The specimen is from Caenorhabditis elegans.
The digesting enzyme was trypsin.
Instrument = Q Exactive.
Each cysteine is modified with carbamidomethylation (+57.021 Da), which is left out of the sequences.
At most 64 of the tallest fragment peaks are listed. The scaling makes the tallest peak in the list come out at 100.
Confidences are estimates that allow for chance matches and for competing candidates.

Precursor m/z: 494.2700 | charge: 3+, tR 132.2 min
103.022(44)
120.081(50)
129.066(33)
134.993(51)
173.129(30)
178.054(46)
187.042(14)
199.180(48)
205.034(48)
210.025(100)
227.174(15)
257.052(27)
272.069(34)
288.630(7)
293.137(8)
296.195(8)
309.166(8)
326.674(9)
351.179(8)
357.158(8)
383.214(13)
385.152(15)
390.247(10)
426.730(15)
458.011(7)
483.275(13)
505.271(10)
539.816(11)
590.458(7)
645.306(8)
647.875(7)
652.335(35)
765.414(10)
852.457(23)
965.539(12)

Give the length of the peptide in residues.
The peptide has 12 residues.

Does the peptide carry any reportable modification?
No modification to report.

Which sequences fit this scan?
  ECILLSLFDSKR - very likely

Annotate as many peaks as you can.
[(120.081, "immonium F"), (272.069, "b2-H2O"), (326.674, "y5++"), (383.214, "y6++"), (385.152, "b3-H2O"), (390.247, "y3"), (426.730, "y7++"), (483.275, "y8++"), (505.271, "y4"), (539.816, "y9++"), (652.335, "y5"), (765.414, "y6"), (852.457, "y7"), (965.539, "y8")]